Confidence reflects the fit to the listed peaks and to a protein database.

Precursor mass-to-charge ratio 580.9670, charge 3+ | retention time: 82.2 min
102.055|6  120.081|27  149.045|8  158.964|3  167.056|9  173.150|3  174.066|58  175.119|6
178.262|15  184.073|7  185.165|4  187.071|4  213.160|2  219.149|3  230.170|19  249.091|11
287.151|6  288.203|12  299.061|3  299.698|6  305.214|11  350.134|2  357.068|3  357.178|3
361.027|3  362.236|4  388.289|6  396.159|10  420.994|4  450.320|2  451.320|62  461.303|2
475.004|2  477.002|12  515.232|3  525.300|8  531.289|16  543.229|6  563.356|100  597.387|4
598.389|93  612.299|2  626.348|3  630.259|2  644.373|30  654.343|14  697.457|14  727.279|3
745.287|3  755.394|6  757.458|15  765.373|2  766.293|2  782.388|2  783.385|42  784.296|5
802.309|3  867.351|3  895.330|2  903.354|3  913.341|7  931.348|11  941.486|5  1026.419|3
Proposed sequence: M(ox)TFFSDGELVFK(tmtpro)
Probability correct: 99%
Elemental formula: C75[13C]7H122N14[15N]2O23S
Calculated monoisotopic mass: 1739.8765 Da
Mass error: +1.5 ppm
Bond coverage: 10 of 11
Protein: Sarcalumenin (Srl, Q7TQ48)
Protein positions: 357-368
Stretches of unproven order: M1-T2
Peak annotations:
102.06: imm(E)
120.08: imm(F)
249.09: b2
299.70: y2²⁺
305.21: whole tag
350.13: internal FSD
396.16: b3
451.32: y1
515.23: a4
543.23: b4
598.39: y2
630.26: b5
697.46: y3
727.28: b6-H2O
745.29: b6
784.30: b7-H2O
802.31: b7
867.35: b8-CH4SO
903.35: a8
913.34: b8-H2O
931.35: b8
1026.42: b9-H2O

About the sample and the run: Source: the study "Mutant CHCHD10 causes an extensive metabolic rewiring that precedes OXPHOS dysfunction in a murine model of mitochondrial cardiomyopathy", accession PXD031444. organism=Mus musculus. Recorded for this sample: material: heart. Peptides were produced with trypsin as the protease. Instrument: Orbitrap Fusion Lumos, HCD.